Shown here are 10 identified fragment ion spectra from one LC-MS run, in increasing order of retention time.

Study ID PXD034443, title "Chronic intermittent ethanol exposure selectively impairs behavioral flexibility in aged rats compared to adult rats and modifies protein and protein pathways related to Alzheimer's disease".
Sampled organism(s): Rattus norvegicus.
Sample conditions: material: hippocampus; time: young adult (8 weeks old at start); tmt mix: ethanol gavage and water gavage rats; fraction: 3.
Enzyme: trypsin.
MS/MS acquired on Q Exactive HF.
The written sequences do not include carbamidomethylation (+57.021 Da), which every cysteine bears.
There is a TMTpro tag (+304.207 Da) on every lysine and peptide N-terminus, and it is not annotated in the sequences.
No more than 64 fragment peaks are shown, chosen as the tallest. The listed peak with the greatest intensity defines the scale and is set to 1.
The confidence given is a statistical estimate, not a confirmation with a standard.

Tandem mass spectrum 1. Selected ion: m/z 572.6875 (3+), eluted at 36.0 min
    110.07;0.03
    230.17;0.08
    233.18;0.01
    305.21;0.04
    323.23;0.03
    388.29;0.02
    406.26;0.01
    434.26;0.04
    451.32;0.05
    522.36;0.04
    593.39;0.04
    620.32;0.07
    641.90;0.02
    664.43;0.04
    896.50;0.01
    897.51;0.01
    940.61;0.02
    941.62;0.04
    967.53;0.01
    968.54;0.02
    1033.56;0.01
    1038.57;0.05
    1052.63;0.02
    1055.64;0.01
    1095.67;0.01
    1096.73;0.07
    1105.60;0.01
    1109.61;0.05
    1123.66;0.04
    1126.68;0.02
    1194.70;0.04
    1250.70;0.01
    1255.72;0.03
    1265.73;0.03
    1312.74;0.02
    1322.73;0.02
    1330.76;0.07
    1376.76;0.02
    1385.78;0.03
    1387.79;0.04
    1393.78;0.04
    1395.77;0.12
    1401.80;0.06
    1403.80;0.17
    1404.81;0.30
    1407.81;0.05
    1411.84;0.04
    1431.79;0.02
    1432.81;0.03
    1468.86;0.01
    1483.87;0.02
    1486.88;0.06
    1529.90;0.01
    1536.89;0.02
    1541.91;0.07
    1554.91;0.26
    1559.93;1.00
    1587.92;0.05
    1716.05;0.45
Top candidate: EADKAAAK (confidence 0.90)
Theoretical neutral mass: 1715.0399 Da; Error: +0.4 ppm; Bonds covered: 6 of 7; Protein: Brain acid soluble protein 1 (Basp1, Q05175); Observed mass: 1715.041 Da; Stretches of unproven order: A2-D3
Interpreted peaks:
- 1716.05: parent
- 620.32: b3
- 1096.73: y5
- 451.32: y1
- 593.39: y3
- 522.36: y2
- 664.43: y4
- 1123.66: b5
- 305.21: whole tag
- 434.26: b1
- 1194.70: b6
- 1265.73: b7
- 1052.63: b4
- 641.90: y7++
- 406.26: a1
- 1095.67: a5

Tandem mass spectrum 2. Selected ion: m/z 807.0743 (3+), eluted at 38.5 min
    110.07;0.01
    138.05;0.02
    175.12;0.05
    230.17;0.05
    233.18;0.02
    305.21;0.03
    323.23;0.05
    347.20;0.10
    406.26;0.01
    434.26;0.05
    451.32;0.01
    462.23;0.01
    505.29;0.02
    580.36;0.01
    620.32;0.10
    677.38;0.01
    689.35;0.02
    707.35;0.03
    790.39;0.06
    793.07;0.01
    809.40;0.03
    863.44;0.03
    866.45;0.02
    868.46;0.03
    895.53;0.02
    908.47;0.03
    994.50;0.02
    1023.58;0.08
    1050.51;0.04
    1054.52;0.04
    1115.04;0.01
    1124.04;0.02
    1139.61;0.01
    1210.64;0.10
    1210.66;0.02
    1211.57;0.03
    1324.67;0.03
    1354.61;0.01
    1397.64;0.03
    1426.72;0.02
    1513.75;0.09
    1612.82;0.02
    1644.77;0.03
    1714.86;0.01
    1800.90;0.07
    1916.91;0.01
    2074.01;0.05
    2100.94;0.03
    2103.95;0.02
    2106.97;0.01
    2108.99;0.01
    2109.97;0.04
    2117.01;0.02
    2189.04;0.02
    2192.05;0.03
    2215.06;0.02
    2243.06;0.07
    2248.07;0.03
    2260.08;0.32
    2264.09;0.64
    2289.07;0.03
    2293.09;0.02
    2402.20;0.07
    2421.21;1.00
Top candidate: EADSTVSTDADEKDTAR (confidence 0.90)
Theoretical neutral mass: 2418.2007 Da; Error: +0.1 ppm; Bonds covered: 10 of 16; Protein: Splicing regulatory glutamine/lysine-rich protein 1 (Srek1, Q9JKL7); Observed mass: 2418.201 Da; Stretches of unproven order: T5-S7, D9-D11, E12-K13, T15-A16
Interpreted peaks:
- 347.20: y3
- 620.32: b3
- 1023.58: y6
- 790.39: b5-H2O
- 434.26: b1
- 175.12: y1
- 1324.67: y9
- 305.21: whole tag
- 707.35: b4
- 994.50: b7
- 505.29: b2
- 689.35: b4-H2O
- 462.23: y4
- 406.26: a1

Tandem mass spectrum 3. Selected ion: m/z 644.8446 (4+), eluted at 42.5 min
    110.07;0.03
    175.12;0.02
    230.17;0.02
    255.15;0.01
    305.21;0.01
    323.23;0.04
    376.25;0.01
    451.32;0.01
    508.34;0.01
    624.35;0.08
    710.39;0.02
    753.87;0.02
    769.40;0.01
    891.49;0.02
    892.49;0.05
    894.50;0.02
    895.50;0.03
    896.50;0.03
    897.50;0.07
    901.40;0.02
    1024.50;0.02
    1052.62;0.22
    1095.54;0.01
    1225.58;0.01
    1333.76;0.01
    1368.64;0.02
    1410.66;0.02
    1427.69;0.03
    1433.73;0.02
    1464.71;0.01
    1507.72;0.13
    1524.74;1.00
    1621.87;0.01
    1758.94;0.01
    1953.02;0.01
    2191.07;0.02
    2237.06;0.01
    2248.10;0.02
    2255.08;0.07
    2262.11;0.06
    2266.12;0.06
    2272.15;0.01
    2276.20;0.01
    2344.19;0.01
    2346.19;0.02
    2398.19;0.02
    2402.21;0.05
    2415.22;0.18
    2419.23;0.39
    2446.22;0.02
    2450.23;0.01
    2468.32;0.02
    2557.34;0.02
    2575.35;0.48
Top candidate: AEKDPPSMACTRPPSAPR (confidence 0.90)
Theoretical neutral mass: 2575.3496 Da; Error: -0.1 ppm; Bonds covered: 6 of 17; Observed mass: 2575.349 Da; Stretches of unproven order: E2-D4, P6-S7, M8-R12, P13-P17
Interpreted peaks:
- 1524.74: y14
- 1052.62: b4
- 1507.72: y14-NH3
- 624.35: y6
- 1427.69: y13
- 175.12: y1
- 1410.66: y13-NH3
- 753.87: y14-H2O++
- 1024.50: y9-NH3
- 255.15: y2-NH3
- 1953.02: b12
- 305.21: whole tag
- 1333.76: b7
- 376.25: b1
- 1095.54: y10-NH3

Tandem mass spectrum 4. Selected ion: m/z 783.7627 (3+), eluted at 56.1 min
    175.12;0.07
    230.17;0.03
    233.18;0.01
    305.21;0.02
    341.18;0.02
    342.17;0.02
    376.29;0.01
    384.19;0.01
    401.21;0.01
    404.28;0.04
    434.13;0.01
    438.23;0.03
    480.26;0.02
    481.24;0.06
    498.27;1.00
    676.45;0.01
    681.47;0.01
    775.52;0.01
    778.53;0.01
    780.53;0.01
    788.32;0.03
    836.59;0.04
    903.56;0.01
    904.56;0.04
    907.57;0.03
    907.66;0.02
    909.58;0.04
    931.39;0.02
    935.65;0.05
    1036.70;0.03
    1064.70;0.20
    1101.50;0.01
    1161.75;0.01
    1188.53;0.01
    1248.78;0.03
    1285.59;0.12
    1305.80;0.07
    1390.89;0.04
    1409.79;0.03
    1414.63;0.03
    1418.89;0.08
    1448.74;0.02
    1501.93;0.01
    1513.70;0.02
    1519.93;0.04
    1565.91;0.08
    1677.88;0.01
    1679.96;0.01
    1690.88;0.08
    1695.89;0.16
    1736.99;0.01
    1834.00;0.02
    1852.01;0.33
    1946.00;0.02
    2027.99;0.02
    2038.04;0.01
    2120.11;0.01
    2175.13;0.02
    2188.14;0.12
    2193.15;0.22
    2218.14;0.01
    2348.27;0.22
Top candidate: VKVEPSGITCGDPPER (confidence 0.99)
Theoretical neutral mass: 2348.2655 Da; Error: +0.3 ppm; Bonds covered: 14 of 15; Protein: Netrin G2 (Ntng2, A0A8I5ZVI0); Observed mass: 2348.266 Da; Stretches of unproven order: P14-E15
Interpreted peaks:
- 498.27: y4
- 1852.01: b12
- 1064.70: b4
- 1285.59: y12
- 1418.89: b8
- 1305.80: b7
- 175.12: y1
- 481.24: y4-NH3
- 935.65: b3
- 836.59: b2
- 404.28: b1
- 1519.93: b9
- 1390.89: a8
- 1036.70: a4
- 1248.78: b6
- 1414.63: y13
- 1834.00: b12-H2O
- 931.39: y8
- 480.26: y4-H2O
- 1946.00: y15
- 305.21: whole tag
- 1513.70: y14
- 907.66: a3
- 1101.50: y10
- 376.29: a1
- 1501.93: b9-H2O
- 384.19: y3-NH3
- 401.21: y3
- 1736.99: b11
- 434.13: int(TCGD)
- 1679.96: b10
- 1161.75: b5
- 1188.53: y11

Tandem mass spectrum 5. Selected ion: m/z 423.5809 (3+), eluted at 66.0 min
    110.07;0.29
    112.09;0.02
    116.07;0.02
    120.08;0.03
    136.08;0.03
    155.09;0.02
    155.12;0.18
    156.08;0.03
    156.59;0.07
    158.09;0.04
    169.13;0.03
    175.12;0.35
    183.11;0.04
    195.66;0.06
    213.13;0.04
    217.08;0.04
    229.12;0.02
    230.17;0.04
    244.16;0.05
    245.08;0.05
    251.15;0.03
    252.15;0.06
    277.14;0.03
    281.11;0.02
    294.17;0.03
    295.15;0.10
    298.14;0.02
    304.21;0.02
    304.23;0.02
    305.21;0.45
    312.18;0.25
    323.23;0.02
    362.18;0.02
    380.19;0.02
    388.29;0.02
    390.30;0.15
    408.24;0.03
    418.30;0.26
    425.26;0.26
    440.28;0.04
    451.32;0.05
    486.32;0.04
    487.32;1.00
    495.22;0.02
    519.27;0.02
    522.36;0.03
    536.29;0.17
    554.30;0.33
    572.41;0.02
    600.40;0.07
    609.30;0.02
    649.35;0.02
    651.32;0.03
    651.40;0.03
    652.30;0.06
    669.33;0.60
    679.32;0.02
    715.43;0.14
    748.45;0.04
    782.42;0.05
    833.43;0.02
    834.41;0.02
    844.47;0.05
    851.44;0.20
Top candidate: IDPDVIHR (confidence 0.90)
Theoretical neutral mass: 1267.7209 Da; Error: -0.0 ppm; Bonds covered: 4 of 7; Protein: Sulfotransferase (Hs3st4, A0A8I5ZUU3); Observed mass: 1267.721 Da; Stretches of unproven order: D2-V5
Interpreted peaks:
- 305.21: whole tag
- 175.12: y1
- 110.07: Imm-H
- 418.30: b1
- 425.26: y3
- 312.18: y2
- 851.44: y7
- 390.30: a1
- 295.15: y2-NH3
- 156.59: y2++
- 844.47: b5
- 213.13: y3++
- 158.09: y1-NH3
- 408.24: y3-NH3
- 294.17: y2-H2O
- 112.09: Imm-R-NH3
- 833.43: y7-H2O
- 834.41: y7-NH3

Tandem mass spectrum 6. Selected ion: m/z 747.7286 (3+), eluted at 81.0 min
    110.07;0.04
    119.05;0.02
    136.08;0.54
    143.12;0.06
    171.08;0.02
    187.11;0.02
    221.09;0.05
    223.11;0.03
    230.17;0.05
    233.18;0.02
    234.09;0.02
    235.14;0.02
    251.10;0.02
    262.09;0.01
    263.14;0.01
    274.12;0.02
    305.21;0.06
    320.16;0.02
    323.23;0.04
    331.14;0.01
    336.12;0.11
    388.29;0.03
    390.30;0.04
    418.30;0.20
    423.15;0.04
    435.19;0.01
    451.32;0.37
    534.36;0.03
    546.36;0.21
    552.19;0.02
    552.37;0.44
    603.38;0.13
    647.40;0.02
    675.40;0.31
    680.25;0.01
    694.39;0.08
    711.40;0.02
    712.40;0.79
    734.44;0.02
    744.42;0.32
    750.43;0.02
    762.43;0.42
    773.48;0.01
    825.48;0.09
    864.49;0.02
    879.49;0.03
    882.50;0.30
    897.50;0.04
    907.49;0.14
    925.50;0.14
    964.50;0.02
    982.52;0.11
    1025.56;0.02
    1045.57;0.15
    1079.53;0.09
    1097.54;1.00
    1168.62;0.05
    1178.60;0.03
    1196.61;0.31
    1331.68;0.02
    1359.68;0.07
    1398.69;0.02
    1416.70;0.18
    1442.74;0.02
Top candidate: IQESYGDVYGICTK (confidence 0.99)
Theoretical neutral mass: 2240.1644 Da; Error: -0.2 ppm; Bonds covered: 13 of 13; Protein: Plasma membrane calcium-transporting ATPase 1 (Atp2b1, P11505); Observed mass: 2240.164 Da; Stretches of unproven order: none
Interpreted peaks:
- 1097.54: b7
- 712.40: y3
- 136.08: Imm-Y
- 552.37: y2
- 762.43: b4
- 451.32: y1
- 744.42: b4-H2O
- 675.40: b3
- 1196.61: b8
- 882.50: y5
- 546.36: b2
- 418.30: b1
- 1416.70: b10
- 1045.57: y6
- 907.49: b5-H2O
- 925.50: b5
- 982.52: b6
- 336.12: int(YGD)
- 825.48: y4
- 1079.53: b7-H2O
- 694.39: y3-H2O
- 1359.68: b9
- 305.21: whole tag
- 1168.62: a8
- 221.09: int(YG)
- 423.15: int(SYGD)
- 897.50: a5
- 390.30: a1
- 534.36: y2-H2O
- 1178.60: b8-H2O
- 223.11: int(SY-CO)
- 647.40: a3
- 734.44: a4
- 234.09: int(CT-CO)
- 235.14: int(VY-CO)
- 964.50: b6-H2O
- 1331.68: a9
- 251.10: int(SY)
- 320.16: int(VYG)
- 274.12: int(IC)
- 864.49: y5-H2O
- 1398.69: b10-H2O
- 263.14: int(VY)
- 331.14: int(GIC)
- 262.09: int(CT)
- 435.19: int(YGDV)

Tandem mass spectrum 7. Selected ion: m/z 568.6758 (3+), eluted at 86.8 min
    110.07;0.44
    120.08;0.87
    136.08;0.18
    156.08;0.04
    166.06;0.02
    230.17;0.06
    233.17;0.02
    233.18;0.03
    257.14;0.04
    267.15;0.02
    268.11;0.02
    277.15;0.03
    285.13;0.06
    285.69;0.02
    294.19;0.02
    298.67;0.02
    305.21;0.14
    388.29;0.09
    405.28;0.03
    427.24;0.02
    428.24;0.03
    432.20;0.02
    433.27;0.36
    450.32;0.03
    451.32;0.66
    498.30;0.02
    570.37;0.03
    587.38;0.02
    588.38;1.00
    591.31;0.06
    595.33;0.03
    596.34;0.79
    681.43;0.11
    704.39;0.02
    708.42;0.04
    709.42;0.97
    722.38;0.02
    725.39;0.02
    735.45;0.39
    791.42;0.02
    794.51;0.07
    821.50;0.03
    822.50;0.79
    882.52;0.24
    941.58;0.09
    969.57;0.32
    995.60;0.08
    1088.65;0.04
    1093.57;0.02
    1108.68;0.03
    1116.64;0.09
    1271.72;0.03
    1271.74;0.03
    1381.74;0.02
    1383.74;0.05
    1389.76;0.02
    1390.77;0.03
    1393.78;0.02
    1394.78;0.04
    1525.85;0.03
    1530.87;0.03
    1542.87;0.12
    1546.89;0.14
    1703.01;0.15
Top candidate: QYLLFFHK (confidence 0.99)
Theoretical neutral mass: 1703.0056 Da; Error: -0.0 ppm; Bonds covered: 7 of 7; Protein: Calcium uniporter protein (Mcu, A6K3V1); Observed mass: 1703.006 Da; Stretches of unproven order: none
Interpreted peaks:
- 588.38: y2
- 709.42: b3
- 120.08: Imm-F
- 596.34: b2
- 822.50: b4
- 451.32: y1
- 110.07: Imm-H
- 735.45: y3
- 433.27: b1
- 969.57: b5
- 882.52: y4
- 136.08: Imm-Y
- 305.21: whole tag
- 681.43: a3
- 1116.64: b6
- 941.58: a5
- 995.60: y5
- 794.51: a4
- 285.13: int(FH)
- 1088.65: a6
- 257.14: int(FH-CO)
- 1108.68: y6
- 405.28: a1
- 277.15: int(YL)
- 1271.74: y7
- 570.37: y2-H2O
- 498.30: y5++
- 432.20: int(FFH)

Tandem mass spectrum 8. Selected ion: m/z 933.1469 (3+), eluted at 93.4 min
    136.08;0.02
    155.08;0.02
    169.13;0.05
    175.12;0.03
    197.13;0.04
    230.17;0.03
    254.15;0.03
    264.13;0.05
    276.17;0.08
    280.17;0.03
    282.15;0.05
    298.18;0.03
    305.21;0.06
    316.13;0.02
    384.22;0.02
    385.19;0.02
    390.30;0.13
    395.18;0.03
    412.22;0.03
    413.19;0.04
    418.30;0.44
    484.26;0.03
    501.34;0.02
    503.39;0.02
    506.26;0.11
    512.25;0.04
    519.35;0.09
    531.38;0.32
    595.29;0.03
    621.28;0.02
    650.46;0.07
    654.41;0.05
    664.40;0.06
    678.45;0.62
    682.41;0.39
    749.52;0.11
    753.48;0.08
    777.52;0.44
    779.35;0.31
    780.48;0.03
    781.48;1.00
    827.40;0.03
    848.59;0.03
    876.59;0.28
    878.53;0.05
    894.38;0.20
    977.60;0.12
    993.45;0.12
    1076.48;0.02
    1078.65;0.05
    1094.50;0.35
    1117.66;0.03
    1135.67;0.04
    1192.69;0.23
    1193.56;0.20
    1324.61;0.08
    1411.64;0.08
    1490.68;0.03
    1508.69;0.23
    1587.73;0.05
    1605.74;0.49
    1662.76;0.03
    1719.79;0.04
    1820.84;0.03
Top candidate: ITYVPVTGGPPSMVTVDGTDTETR (confidence 0.99)
Theoretical neutral mass: 2796.4176 Da; Error: +0.4 ppm; Bonds covered: 21 of 23; Observed mass: 2796.419 Da; Stretches of unproven order: G18-T19, T21-E22
Interpreted peaks:
- 781.48: b4
- 1605.74: y15
- 418.30: b1
- 682.41: b3
- 1094.50: y10
- 779.35: y7
- 1508.69: y14
- 1192.69: b9
- 1193.56: y11
- 894.38: y8
- 390.30: a1
- 977.60: b6
- 993.45: y9
- 506.26: y4
- 519.35: b2
- 1324.61: y12
- 753.48: a4
- 1411.64: y13
- 276.17: y2
- 664.40: b3-H2O
- 305.21: whole tag
- 169.13: int(VP-CO)
- 1078.65: b7
- 264.13: int(PPS-H2O)
- 282.15: int(PPS)
- 1587.73: y15-H2O
- 878.53: b5
- 654.41: a3
- 1135.67: b8
- 512.25: int(PPSMV)
- 1719.79: y17
- 197.13: int(VP)
- 413.19: int(PPSM)
- 298.18: int(PVT)
- 1490.68: y14-H2O
- 175.12: y1
- 412.22: int(PVTGG)
- 1820.84: y18
- 280.17: int(PVT-H2O)
- 1117.66: b8-H2O
- 1662.76: y16
- 136.08: Imm-Y
- 1076.48: y10-H2O
- 155.08: int(GP)
- 621.28: y5
- 316.13: int(PSM)
- 501.34: b2-H2O

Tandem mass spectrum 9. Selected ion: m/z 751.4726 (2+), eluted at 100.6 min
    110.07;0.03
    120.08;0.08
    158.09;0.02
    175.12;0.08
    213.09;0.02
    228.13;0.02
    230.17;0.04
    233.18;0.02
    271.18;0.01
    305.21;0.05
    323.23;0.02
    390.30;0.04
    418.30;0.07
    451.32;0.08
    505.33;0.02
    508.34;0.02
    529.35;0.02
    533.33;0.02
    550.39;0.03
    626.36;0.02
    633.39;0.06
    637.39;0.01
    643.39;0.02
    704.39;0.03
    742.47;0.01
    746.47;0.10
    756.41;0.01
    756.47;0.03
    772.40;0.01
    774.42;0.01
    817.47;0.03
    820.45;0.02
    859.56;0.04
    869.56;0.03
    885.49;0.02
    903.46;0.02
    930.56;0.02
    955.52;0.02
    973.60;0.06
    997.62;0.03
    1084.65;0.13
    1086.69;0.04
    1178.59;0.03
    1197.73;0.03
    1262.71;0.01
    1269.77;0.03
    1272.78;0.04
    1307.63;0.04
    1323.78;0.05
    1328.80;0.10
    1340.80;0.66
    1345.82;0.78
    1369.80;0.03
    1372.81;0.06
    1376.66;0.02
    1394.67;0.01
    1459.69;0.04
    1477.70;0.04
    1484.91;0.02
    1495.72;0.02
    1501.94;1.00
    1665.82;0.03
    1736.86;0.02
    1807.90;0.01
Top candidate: LSQLLNLQLR (confidence 0.99)
Theoretical neutral mass: 1500.9313 Da; Error: -0.4 ppm; Bonds covered: 8 of 9; Protein: Sortilin-related receptor (Sorl1, P0DSP1); Observed mass: 1500.931 Da; Stretches of unproven order: Q8-L9
Interpreted peaks:
- 1501.94: parent
- 1084.65: y9
- 746.47: b4
- 175.12: y1
- 418.30: b1
- 633.39: b3
- 973.60: b6
- 305.21: whole tag
- 859.56: b5
- 1086.69: b7
- 390.30: a1
- 869.56: y7
- 997.62: y8
- 756.47: y6
- 643.39: y5
- 505.33: b2
- 626.36: y5-NH3
- 529.35: y4
- 158.09: y1-NH3
- 271.18: y2-NH3
- 742.47: parent-H2O++

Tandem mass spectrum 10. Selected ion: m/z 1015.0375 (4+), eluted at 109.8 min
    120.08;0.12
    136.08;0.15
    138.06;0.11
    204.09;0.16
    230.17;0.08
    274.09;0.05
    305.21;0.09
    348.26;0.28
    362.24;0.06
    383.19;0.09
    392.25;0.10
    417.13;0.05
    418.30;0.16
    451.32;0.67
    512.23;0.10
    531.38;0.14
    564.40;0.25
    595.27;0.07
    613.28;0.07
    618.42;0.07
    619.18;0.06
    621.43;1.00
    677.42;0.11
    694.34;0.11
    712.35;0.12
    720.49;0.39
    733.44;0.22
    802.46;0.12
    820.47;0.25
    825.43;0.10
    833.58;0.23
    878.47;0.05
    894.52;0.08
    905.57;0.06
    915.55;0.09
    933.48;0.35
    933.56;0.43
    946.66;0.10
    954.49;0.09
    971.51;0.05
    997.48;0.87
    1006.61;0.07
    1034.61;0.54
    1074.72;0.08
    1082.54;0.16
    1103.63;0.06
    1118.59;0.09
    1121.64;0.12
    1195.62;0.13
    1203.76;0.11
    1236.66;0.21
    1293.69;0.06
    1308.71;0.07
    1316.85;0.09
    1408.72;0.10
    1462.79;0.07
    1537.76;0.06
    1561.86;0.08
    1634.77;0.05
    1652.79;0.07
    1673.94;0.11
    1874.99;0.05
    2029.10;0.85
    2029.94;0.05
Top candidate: LLSDSLTSDGDEDYDVPEGVETVIEQLLVGLK (confidence 0.99)
Theoretical neutral mass: 4056.1175 Da; Error: +0.8 ppm; Bonds covered: 23 of 31; Observed mass: 4056.121 Da; Stretches of unproven order: Y14-V16, P17-V23
Interpreted peaks:
- 621.43: y3
- 451.32: y1
- 1034.61: b7
- 933.56: b6
- 720.49: y4
- 820.47: b5
- 564.40: y2
- 833.58: y5
- 733.44: b4
- 1236.66: b9
- 418.30: b1
- 136.08: Imm-Y
- 531.38: b2
- 802.46: b5-H2O
- 1121.64: b8
- 1203.76: y8
- 1408.72: b11
- 946.66: y6
- 512.23: int(PEGVE)
- 1316.85: y9
- 383.19: int(VPEG)
- 305.21: whole tag
- 915.55: b6-H2O
- 1074.72: y7
- 618.42: b3
- 1652.79: b13
- 1006.61: a7
- 613.28: int(PEGVET)
- 905.57: a6
- 1293.69: b10
- 1537.76: b12
- 1103.63: b8-H2O
- 417.13: int(DGDE)
- 2029.94: b16
- 1634.77: b13-H2O